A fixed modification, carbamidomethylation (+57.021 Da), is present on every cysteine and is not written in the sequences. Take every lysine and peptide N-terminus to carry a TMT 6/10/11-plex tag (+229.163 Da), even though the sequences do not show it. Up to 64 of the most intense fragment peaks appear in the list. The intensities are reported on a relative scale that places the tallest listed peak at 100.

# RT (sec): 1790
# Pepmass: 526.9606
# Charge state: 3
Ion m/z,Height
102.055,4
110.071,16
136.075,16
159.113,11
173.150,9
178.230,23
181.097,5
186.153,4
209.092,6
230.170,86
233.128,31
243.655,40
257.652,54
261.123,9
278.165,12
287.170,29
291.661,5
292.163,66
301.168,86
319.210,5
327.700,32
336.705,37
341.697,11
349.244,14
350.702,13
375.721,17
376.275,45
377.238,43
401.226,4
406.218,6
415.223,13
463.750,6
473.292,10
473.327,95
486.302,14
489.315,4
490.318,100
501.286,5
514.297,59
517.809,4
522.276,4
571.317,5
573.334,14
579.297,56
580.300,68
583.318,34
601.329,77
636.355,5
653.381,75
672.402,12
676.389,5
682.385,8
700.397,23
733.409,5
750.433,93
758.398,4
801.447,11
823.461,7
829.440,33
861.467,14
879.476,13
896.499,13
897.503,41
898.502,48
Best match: FHSVEPYNK
Match probability: 99%
Elemental formula: C68[13C]8H113N15[15N]2O19
Calculated monoisotopic mass: 1577.8608 Da
Precursor error: -0.5 ppm
Bond coverage: 8 of 8
Interpreted peaks: 102.055 (imm. E), 110.071 (imm. H), 136.075 (imm. Y), 230.170 (whole tag), 233.128 (PY-CO internal), 257.652 (b(2)^2+), 261.123 (PY internal), 292.163 (b(3)-H2O^2+), 301.168 (b(3)^2+), 341.697 (b(4)-H2O^2+), 349.244 (a(1)), 350.702 (b(4)^2+), 375.721 (y(4)^2+), 376.275 (y(1)), 377.238 (b(1)), 406.218 (b(5)-H2O^2+), 415.223 (b(5)^2+), 463.750 (b(6)^2+), 473.292 (y(2)-NH3), 486.302 (a(2)), 490.318 (y(2)), 514.297 (b(2)), 573.334 (a(3)), 583.318 (b(3)-H2O), 601.329 (b(3)), 636.355 (y(3)-NH3), 653.381 (y(3)), 672.402 (a(4)), 682.385 (b(4)-H2O), 700.397 (b(4)), 733.409 (y(4)-NH3), 750.433 (y(4)), 801.447 (a(5)), 829.440 (b(5)), 861.467 (y(5)-H2O), 879.476 (y(5))

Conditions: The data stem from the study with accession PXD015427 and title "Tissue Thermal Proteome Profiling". Taxonomy: Rattus norvegicus. Proteolysis: trypsin. Acquired on Q Exactive with HCD.